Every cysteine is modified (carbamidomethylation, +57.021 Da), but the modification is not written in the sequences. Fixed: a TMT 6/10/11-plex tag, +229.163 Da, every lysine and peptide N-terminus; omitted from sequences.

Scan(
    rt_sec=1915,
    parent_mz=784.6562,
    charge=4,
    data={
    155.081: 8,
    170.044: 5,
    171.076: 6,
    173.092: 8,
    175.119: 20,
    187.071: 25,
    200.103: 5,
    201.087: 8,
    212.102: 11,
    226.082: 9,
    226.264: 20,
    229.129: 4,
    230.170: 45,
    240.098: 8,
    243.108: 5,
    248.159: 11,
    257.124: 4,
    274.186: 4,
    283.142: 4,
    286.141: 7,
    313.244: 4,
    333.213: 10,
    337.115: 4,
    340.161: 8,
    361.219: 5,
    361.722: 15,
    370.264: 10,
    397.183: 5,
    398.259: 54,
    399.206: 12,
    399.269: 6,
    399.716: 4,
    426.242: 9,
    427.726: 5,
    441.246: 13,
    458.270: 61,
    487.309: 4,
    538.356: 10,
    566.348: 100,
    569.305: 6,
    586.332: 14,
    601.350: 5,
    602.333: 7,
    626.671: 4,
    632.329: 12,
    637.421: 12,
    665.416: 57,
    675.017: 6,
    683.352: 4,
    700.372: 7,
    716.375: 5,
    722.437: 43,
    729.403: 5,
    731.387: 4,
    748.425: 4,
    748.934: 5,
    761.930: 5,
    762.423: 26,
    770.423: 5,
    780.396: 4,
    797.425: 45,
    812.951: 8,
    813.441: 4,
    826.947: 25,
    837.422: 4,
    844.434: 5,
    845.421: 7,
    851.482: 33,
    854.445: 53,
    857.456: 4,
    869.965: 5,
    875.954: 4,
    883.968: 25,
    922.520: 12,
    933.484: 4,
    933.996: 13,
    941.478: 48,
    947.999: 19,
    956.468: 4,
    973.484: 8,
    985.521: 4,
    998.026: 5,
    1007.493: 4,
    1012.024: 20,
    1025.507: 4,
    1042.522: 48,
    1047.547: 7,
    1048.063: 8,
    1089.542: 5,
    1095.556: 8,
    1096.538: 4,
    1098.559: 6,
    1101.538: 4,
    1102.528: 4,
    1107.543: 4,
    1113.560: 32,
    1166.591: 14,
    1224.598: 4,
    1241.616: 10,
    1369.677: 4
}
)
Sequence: PAPAVGEAEDKENQQATSGPNQPSVR
Assignment confidence: 0.99
PTMs: only the fixed ones
Molecular formula: C126[13C]8H217N37[15N]2O47
Error: -1.3 ppm
Bond coverage: 22 of 25
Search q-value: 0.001
From protein: Y-box-binding protein 3 (YBX3, P16989)
Position in protein: 301-326
Measured neutral mass: 3134.596 Da
Residues whose order the peaks leave open: P1-A2, P3-A4, E9-D10
Peak assignments: [(155.081, "internal-GP"), (173.092, "internal-AT"), (175.119, "y1"), (187.071, "internal-GE"), (200.103, "internal-QA"), (201.087, "internal-EA"), (212.102, "internal-PN"), (229.129, "internal-QQ-CO"), (230.170, "whole tag"), (243.108, "internal-NQ"), (257.124, "internal-QQ"), (274.186, "y2"), (286.141, "internal-VGE"), (340.161, "internal-PNQ"), (361.219, "y3"), (370.264, "a2"), (397.183, "internal-GPNQ"), (398.259, "b2"), (427.726, "y8^2"), (441.246, "y4-NH3"), (458.270, "y4"), (487.309, "internal-KE"), (538.356, "a4"), (566.348, "b4"), (569.305, "y5-NH3"), (586.332, "y5"), (601.350, "internal-KEN"), (602.333, "internal-EDK"), (637.421, "a5"), (665.416, "b5"), (683.352, "y6-NH3"), (700.372, "y6"), (716.375, "internal-DKEN"), (722.437, "b6"), (729.403, "internal-KENQ"), (762.423, "b11^2"), (780.396, "prec-NH3^4"), (797.425, "y7"), (826.947, "b12^2"), (837.422, "y8-NH3"), (851.482, "b7"), (854.445, "y8"), (883.968, "b13^2"), (922.520, "b8"), (941.478, "y9"), (947.999, "b14^2"), (985.521, "y16^2"), (1012.024, "b15^2"), (1025.507, "y10-NH3"), (1042.522, "y10"), (1047.547, "b16^2"), (1095.556, "y11-H2O"), (1096.538, "y11-NH3"), (1107.543, "y18^2"), (1113.560, "y11"), (1166.591, "b10"), (1224.598, "y12-NH3"), (1241.616, "y12"), (1369.677, "y13")]

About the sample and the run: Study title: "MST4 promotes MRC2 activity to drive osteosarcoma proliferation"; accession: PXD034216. The sample was obtained from Homo sapiens. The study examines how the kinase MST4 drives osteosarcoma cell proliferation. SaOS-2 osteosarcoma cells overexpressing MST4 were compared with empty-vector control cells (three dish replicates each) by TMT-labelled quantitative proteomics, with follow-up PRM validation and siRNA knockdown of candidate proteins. Experimental condition: strain: SaOS-2; material: osteosarcoma cells; tmt mix: MST4 overexpression and empty vector control, three replicates each. The digesting enzyme was trypsin. Instrument: Orbitrap Fusion, HCD.